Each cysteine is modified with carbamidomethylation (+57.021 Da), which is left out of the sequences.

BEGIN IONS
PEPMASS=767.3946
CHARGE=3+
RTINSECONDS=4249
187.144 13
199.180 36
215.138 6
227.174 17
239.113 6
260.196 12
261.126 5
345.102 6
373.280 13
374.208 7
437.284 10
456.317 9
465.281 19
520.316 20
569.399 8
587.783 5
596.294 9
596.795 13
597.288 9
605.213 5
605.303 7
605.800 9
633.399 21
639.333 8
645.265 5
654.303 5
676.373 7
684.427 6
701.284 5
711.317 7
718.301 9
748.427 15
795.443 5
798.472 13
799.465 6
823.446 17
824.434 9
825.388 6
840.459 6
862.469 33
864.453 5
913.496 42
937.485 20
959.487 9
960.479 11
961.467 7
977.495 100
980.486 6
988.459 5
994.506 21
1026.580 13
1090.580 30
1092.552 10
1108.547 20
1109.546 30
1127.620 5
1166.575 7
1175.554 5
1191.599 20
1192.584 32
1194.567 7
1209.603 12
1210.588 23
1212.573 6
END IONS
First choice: IITHPNFNGNTLDNDIM(ox)LIK picked at isotope +1
Estimated confidence: 85%
Close rivals: another sequence or form, 15%
Modified residues: oxidation on M17
Elemental formula: C101H163N27O32S
Theoretical neutral mass: 2298.1678 Da
Backbone bonds with an ion: 15 of 19
Protein match: Trypsin (P00761)
Neutral mass: 2299.162 Da (M+1 peak)
Fragment annotation:
y8 977.495
y8-CH4SO 913.496
a2 199.180
y7 862.469
b11-NH3 1192.584
y9 1090.580
b10 13C 1109.546
b9 994.506
y5 633.399
b10 1108.547
b11-H2O 1191.599
y4 520.316
b8 937.485
b4 465.281
b2 227.174
b7 823.446
y6 748.427
y3 373.280
y7-CH4SO 798.472
y3^2 187.144
y9-CH4SO 1026.580
b11-NH3^2 596.795
y2 260.196
b11 1209.603
a4 437.284
b11-H2O^2 596.294
b11^2 13C 605.800
y4-CH4SO 456.317
y8-H2O 959.487
y5-CH4SO 569.399
b6 676.373
int. IM(ox)L 374.208
b11^2 605.303
int. DND 345.102
y6-CH4SO 684.427
int. TH 239.113
int. IT 215.138
b15-NH3^2 825.388
int. IM(ox) 261.126

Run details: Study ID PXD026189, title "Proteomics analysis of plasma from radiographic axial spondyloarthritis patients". The analysed material came from Homo sapiens. Recorded for this sample: material: depleted plasma; treatment: adalimumab; clinical group: axial spondyloarthritis, responder. Digestion enzyme: trypsin. Spectrometer: Q Exactive HF.